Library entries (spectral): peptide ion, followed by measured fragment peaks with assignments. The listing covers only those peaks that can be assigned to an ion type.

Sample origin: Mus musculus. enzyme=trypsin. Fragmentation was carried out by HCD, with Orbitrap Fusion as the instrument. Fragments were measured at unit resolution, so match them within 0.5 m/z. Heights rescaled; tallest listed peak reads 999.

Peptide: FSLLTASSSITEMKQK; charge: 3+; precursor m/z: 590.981
1) 120.16 ; intensité 565 [imm(F)]
2) 129.05 ; intensité 792 [y1-H2O]
3) 207.15 ; intensité 628 [a2]
4) 217.14 ; intensité 324 [b2-H2O]
5) 235.10 ; intensité 471 [b2]
6) 330.14 ; intensité 556 [b3-H2O]
7) 534.29 ; intensité 390 [y4]
8) 569.62 ; intensité 376 [y10++]
9) 655.87 ; intensité 999 [y12++]
10) 663.21 ; intensité 370 [y5]
11) 712.30 ; intensité 383 [y13++]
12) 764.46 ; intensité 431 [y6]
13) 768.86 ; intensité 498 [y14++]
14) 812.52 ; intensité 398 [y15++]
15) 964.37 ; intensité 230 [y8]
16) 965.39 ; intensité 148 [y8 iso1]
17) 1051.57 ; intensité 285 [y9]
18) 1052.48 ; intensité 168 [y9 iso1]
19) 1138.56 ; intensité 561 [y10]
20) 1139.57 ; intensité 198 [y10 iso1]
21) 1209.54 ; intensité 185 [y11]
22) 1210.67 ; intensité 103 [y11 iso1]
23) 1310.56 ; intensité 276 [y12]
Certainty: 0.99

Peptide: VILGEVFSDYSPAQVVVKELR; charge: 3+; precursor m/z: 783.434
1) 136.07 ; intensité 666 [imm(Y)]
2) 185.14 ; intensité 916 [a2]
3) 213.17 ; intensité 680 [b2]
4) 326.34 ; intensité 289 [b3]
5) 383.19 ; intensité 297 [b4]
6) 694.90 ; intensité 337 [y12++]
7) 743.48 ; intensité 524 [y6]
8) 795.94 ; intensité 629 [y14++]
9) 869.55 ; intensité 999 [y15++]
10) 919.18 ; intensité 619 [y16++]
11) 983.56 ; intensité 362 [y17++]
12) 1011.96 ; intensité 690 [y18++]
13) 1031.16 ; intensité 384 [b19++]
14) 1068.40 ; intensité 527 [y19++]
15) 1138.72 ; intensité 625 [y10]
16) 1139.64 ; intensité 392 [y10 iso1]
17) 1225.81 ; intensité 243 [y11]
Certainty: 0.99

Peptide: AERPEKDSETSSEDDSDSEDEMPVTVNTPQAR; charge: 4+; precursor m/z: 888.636
1) 173.14 ; intensité 79 [a2]
2) 201.08 ; intensité 47 [b2]
3) 236.19 ; intensité 40 [y4++]
4) 357.20 ; intensité 101 [b3]
5) 471.18 ; intensité 284 [y4]
6) 472.21 ; intensité 56 [y4 iso1]
7) 541.73 ; intensité 329 [y10++]
8) 572.35 ; intensité 174 [y5 or b10++]
9) 607.31 ; intensité 61 [y11++]
10) 686.38 ; intensité 441 [y6]
11) 687.27 ; intensité 140 [y6 iso1]
12) 768.39 ; intensité 36 [y7-NH3]
13) 781.45 ; intensité 50 [b14++]
14) 785.39 ; intensité 259 [y7]
15) 786.45 ; intensité 63 [y7 iso1]
16) 793.93 ; intensité 35 [y14++]
17) 838.97 ; intensité 92 [b15++]
18) 873.37 ; intensité 73 [b16-H2O++]
19) 886.45 ; intensité 514 [y8]
20) 940.01 ; intensité 240 [b17++]
21) 974.45 ; intensité 60 [b18-H2O++]
22) 983.44 ; intensité 95 [b18++]
23) 985.56 ; intensité 117 [y9]
24) 1039.08 ; intensité 69 [b19-H2O++]
25) 1048.09 ; intensité 175 [b19++]
26) 1065.58 ; intensité 63 [y10-NH3]
27) 1082.55 ; intensité 919 [y10]
28) 1083.54 ; intensité 402 [y10 iso1]
29) 1105.55 ; intensité 396 [b20++]
30) 1161.16 ; intensité 132 [b21-H2O++ or y31+++]
31) 1170.08 ; intensité 999 [b21++]
32) 1226.63 ; intensité 145 [b22-H2O++]
33) 1235.59 ; intensité 678 [b22++]
34) 1333.61 ; intensité 69 [b24++]
35) 1375.12 ; intensité 89 [b25-H2O++]
Certainty: 0.99